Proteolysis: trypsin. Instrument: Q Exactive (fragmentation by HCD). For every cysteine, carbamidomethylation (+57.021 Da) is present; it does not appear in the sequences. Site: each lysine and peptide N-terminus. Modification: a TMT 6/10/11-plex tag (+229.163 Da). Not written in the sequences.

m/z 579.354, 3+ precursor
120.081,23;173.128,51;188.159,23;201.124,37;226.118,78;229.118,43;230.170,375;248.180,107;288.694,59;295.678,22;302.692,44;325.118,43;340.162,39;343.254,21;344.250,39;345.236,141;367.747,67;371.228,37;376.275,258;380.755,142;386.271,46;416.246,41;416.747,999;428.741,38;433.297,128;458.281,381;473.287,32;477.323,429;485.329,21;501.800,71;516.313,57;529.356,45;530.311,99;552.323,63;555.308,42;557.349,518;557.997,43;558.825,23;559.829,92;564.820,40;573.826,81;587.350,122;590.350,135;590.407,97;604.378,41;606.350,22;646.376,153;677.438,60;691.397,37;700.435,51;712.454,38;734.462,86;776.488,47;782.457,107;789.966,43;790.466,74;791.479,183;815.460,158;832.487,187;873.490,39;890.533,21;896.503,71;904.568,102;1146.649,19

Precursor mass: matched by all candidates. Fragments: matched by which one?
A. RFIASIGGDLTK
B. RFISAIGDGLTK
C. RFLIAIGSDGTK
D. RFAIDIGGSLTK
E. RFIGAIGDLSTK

RFAIDIGGSLTK (D). Compare the matched b and y ions: 7 for A, 6 for B, 3 for C, 17 for D and 5 for E.

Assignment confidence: 0.99
Marked peaks:
120.081,imm F
173.128,internal SL-CO
201.124,internal SL
229.118,internal ID
230.170,cleaved tag
302.692,b3(2+)
376.275,y1
386.271,b1
416.747,b5(2+)
473.287,b6(2+)
477.323,y2
501.800,b7(2+)
516.313,b2-NH3
530.311,b8(2+)
564.820,b9-H2O(2+)
573.826,b9(2+)
587.350,b3-NH3
590.407,y3
604.378,b3
677.438,y4
700.435,b4-NH3
734.462,y5
791.479,y6
815.460,b5-NH3
832.487,b5
904.568,y7
1146.649,b9